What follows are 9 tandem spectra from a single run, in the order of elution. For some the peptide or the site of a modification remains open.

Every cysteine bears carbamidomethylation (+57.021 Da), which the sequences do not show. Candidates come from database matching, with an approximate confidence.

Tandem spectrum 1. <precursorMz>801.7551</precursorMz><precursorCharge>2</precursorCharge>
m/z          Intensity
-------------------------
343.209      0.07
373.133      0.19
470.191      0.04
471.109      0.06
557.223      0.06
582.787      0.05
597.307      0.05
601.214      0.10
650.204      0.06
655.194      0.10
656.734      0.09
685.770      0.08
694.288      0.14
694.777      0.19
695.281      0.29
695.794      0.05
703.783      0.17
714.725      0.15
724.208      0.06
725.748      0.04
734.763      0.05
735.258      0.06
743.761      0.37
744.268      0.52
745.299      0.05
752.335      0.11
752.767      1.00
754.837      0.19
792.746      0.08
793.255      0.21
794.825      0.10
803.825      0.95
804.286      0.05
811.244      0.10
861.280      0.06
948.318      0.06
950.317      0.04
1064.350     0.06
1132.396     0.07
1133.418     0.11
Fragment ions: 343.209 (y3), 373.133 (b4-H3PO4), 470.191 (b5-H3PO4), 471.109 (b4), 557.223 (b6-H3PO4), 601.214 (y11-H3PO4^2), 650.204 (y11^2), 655.194 (b6), 694.288 (y6), 714.725 (y12^2), 724.208 (b7-H2O), 752.767 (precursor-H3PO4^2), 792.746 (precursor-H2O^2), 811.244 (b8-H3PO4), 861.280 (y7), 948.318 (y8), 1132.396 (y10)
Candidates:
1) SSES(ph)PSSS(ph)PSS(ph)PAR - fair
2) SSES(ph)PSSS(ph)PS(ph)SPAR - speculative
3) SSES(ph)PSS(ph)SPSS(ph)PAR - speculative

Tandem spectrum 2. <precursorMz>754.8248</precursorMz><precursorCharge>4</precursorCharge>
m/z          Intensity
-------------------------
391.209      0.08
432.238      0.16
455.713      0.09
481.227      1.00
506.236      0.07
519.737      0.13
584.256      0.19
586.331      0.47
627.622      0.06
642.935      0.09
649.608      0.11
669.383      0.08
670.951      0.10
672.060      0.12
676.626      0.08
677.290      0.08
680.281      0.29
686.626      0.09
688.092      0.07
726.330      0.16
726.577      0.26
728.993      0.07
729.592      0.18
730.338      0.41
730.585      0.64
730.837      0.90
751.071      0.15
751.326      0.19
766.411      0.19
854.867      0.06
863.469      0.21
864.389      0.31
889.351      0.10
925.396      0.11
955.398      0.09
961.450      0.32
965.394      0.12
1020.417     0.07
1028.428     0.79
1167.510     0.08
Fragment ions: 432.238 (y8-H3PO4^2), 481.227 (y8^2), 519.737 (b9^2), 584.256 (b10^2), 586.331 (y5), 677.290 (b12^2), 730.338 (precursor-H3PO4^4), 730.585 (precursor-H3PO4^4+i), 730.837 (precursor-H3PO4^4+2i), 766.411 (y7-H3PO4), 854.867 (b15-NH3^2), 863.469 (y8-H3PO4), 864.389 (y7), 925.396 (y16^2), 955.398 (b17-H2O^2), 961.450 (y8), 1028.428 (b18^2), 1167.510 (b10)
Candidates:
1) YAHSHLAEEEGEDKEDSQPPT(ph)PVSQR - tentative

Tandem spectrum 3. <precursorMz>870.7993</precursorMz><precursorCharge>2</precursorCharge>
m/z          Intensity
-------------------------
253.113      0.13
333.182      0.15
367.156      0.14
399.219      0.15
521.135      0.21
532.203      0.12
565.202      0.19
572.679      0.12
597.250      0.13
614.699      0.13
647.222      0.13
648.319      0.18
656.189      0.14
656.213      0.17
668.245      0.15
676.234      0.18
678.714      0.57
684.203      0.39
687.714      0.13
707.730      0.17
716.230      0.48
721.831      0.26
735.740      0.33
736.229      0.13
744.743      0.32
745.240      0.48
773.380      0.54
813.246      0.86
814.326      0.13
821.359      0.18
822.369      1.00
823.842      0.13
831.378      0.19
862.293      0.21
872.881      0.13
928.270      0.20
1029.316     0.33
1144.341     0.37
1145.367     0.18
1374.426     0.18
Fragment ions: 367.156 (y4), 572.679 (b9^2), 597.250 (y6), 678.714 (b11-H2O^2), 684.203 (b5), 687.714 (b11^2), 716.230 (b12^2), 735.740 (b13-H2O^2), 744.743 (b13^2), 745.240 (b13^2+i), 813.246 (b6), 862.293 (precursor-NH3^2), 928.270 (b7), 1029.316 (b8), 1144.341 (b9), 1374.426 (b11)
Candidates:
1) HTSDY(ph)EDTDTEGGAY - firm
Peptide ends: one end was not made by the enzyme

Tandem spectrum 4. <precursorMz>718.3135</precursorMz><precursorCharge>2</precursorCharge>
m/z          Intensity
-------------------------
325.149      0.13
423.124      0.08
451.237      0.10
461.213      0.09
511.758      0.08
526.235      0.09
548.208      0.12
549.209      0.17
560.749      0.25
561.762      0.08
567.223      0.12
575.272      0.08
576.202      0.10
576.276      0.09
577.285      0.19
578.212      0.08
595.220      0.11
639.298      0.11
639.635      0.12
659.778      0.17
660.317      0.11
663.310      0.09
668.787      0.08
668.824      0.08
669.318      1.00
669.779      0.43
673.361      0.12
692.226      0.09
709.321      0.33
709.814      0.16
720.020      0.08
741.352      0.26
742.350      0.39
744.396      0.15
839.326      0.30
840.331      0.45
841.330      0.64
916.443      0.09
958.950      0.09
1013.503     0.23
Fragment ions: 325.149 (b4-H3PO4), 423.124 (b4), 577.285 (y12-H3PO4^2), 669.318 (precursor-H3PO4^2), 669.779 (y13^2), 673.361 (y6), 692.226 (b7), 744.396 (y7), 916.443 (y9), 1013.503 (y10)
Candidates:
1) PSAS(ph)PGDAGEQAIR - fair
2) PS(ph)ASPGDAGEQAIR - speculative

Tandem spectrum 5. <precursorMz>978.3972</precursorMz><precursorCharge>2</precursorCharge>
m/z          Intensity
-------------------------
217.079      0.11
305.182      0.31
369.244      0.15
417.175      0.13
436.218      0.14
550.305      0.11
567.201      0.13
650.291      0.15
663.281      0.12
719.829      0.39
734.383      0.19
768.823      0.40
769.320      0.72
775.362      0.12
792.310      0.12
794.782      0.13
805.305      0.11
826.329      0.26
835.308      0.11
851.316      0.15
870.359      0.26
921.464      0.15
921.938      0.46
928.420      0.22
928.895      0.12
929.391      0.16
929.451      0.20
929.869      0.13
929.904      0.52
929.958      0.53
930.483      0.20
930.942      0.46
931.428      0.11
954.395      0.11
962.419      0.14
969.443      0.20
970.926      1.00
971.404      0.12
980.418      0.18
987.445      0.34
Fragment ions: 217.079 (b2), 305.182 (y3), 436.218 (y4), 719.829 (y14-H3PO4^2), 734.383 (y7), 768.823 (y14^2), 769.320 (y14^2+i), 826.329 (y15^2), 835.308 (b8-H2O), 928.895 (precursor-H3PO4^2), 929.391 (precursor-H3PO4^2+i), 971.404 (y9-NH3)
Candidates:
1) ESSDPSSYNS(ph)SGQLMASK as its M+1 isotope - tentative
2) ESSDPSSYNSS(ph)GQLMASK as its M+1 isotope - speculative
3) ESSDPSS(ph)YNSSGQLMASK as its M+1 isotope - speculative

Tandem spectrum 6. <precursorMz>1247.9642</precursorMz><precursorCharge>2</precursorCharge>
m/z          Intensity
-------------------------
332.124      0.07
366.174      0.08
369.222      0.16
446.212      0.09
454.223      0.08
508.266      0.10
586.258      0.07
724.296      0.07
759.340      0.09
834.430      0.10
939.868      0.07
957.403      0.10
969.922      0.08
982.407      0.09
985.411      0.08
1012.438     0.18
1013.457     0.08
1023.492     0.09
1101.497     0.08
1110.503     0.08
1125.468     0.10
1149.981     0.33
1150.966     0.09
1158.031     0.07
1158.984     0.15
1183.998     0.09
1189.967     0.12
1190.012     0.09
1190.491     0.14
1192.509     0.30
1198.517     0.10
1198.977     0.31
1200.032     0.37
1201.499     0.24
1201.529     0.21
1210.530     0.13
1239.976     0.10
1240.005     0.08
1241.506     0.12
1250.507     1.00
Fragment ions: 366.174 (b3), 369.222 (y3), 724.296 (y6), 834.430 (b7), 1198.977 (precursor-H3PO4^2)
Candidates:
1) LHDFLAHS(ph)S(ph)EESEETSS(ph)PPR - speculative
2) LHDFLAHSS(ph)EES(ph)EETSS(ph)PPR - speculative
3) LHDFLAHS(ph)SEES(ph)EETSS(ph)PPR - speculative

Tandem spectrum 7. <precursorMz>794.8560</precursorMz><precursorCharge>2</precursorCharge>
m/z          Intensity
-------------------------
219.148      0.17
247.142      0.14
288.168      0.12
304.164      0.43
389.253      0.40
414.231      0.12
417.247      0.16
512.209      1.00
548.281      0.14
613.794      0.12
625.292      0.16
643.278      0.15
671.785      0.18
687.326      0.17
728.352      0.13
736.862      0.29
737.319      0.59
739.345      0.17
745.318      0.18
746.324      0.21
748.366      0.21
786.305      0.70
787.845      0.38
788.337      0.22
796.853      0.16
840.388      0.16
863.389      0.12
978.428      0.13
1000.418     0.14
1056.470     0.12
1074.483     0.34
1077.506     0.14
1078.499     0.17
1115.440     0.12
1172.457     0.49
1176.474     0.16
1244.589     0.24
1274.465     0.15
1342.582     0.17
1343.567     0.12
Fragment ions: 219.148 (a2), 247.142 (b2), 304.164 (b3), 389.253 (a4), 414.231 (y4-H3PO4), 417.247 (b4), 512.209 (y4), 625.292 (y5), 643.278 (y11^2), 671.785 (y12^2), 739.345 (y6), 745.318 (y13^2), 840.388 (y7), 1000.418 (y8), 1074.483 (y10-H3PO4), 1077.506 (b10), 1115.440 (y9), 1172.457 (y10), 1244.589 (y12-H3PO4), 1342.582 (y12)
Candidates:
1) VFGIGDCTNLPTS(ph)K - fair
2) VFGIGDCTNLPT(ph)SK - speculative

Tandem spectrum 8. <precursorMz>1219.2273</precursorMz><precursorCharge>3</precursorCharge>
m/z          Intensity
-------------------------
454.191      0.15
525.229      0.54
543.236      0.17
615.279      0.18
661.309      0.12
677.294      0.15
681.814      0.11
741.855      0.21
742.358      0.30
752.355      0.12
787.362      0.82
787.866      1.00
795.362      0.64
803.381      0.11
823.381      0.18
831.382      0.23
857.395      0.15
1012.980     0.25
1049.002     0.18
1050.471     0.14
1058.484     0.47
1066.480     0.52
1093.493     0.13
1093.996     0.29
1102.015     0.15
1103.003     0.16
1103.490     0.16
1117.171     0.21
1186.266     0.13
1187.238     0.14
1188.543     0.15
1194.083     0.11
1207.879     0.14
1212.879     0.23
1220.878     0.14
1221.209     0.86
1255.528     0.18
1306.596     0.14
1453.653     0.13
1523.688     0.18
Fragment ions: 525.229 (y8-NH3^2), 795.362 (b13^2), 1066.480 (y8), 1093.493 (y18-NH3^2), 1093.996 (b18-H2O^2), 1102.015 (y18^2), 1103.003 (b18^2), 1186.266 (precursor-H3PO4^3), 1212.879 (precursor-H2O^3)
Candidates:
1) FPTDT(ph)LQELLDVHAVCEREAIAVFM(ox)EYSFK as its M+1 isotope - speculative
2) FPT(ph)DTLQELLDVHAVCEREAIAVFM(ox)EYSFK as its M+1 isotope - speculative

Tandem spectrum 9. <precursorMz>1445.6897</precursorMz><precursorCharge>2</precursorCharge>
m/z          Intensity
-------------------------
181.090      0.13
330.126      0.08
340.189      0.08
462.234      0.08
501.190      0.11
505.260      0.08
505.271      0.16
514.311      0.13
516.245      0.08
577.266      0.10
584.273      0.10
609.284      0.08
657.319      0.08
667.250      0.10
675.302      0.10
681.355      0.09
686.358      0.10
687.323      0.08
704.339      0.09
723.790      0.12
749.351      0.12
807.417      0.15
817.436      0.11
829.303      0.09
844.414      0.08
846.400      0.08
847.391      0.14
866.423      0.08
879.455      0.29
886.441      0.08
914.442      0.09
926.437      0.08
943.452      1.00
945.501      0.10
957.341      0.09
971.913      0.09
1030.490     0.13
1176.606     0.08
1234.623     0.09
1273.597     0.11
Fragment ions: 330.126 (b3), 505.260 (y5), 749.351 (y7), 846.400 (y8), 879.455 (y9-CH4SO), 926.437 (y9-NH3), 943.452 (y9), 1030.490 (b10)
Candidates:
1) EAEALLQSMGLTPES(ph)PIVPPPM(ox)SPSSK as its M+1 isotope - tentative
2) EAEALLQSMGLT(ph)PESPIVPPPM(ox)SPSSK as its M+1 isotope - speculative

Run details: Sample from Homo sapiens. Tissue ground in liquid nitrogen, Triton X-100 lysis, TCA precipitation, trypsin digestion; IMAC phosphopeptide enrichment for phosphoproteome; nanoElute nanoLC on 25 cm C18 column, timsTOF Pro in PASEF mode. Digestion enzyme: trypsin.